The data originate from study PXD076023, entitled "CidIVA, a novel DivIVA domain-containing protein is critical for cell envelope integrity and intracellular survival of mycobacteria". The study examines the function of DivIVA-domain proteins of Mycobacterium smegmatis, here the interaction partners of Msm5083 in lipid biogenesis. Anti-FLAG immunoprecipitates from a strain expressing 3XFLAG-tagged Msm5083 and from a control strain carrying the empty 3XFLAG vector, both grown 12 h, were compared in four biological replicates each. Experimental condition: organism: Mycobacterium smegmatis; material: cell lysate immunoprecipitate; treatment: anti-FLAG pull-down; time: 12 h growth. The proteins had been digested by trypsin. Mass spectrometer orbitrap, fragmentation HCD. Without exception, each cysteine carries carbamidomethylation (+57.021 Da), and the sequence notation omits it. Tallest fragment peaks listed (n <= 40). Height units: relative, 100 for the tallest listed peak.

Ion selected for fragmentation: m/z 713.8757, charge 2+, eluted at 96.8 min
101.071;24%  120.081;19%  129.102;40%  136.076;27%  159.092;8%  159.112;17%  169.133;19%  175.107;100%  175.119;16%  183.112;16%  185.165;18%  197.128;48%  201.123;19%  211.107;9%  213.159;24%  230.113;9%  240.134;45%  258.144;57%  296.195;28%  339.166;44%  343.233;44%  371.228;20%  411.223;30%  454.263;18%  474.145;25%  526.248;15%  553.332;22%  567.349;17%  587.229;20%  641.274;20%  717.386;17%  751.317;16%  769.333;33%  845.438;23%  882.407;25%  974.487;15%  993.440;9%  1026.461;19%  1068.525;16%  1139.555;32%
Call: ISGLPVVDDDGALVG, 0.99
PTMs: none | Formula: C62H103N15O23 | Monoisotopic mass: 1425.7351 Da | Error: +1.2 ppm | Backbone bonds with an ion: 7 of 14 | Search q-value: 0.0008 | Precursor neutral mass: 1425.737 Da | Termini: one end was not made by the enzyme | Residues whose order the peaks leave open: I1-S2, P5-V6, V7-G11, V14-G15
Peak annotations:
175.107 → y2
183.112 → b2-H2O
201.123 → b2
240.134 → b3-H2O
258.144 → b3
296.195 → int PVV
343.233 → a4
371.228 → b4
411.223 → int PVVD
526.248 → int PVVDD
567.349 → b6
641.274 → int PVVDDD
1068.525 → b11
1139.555 → b12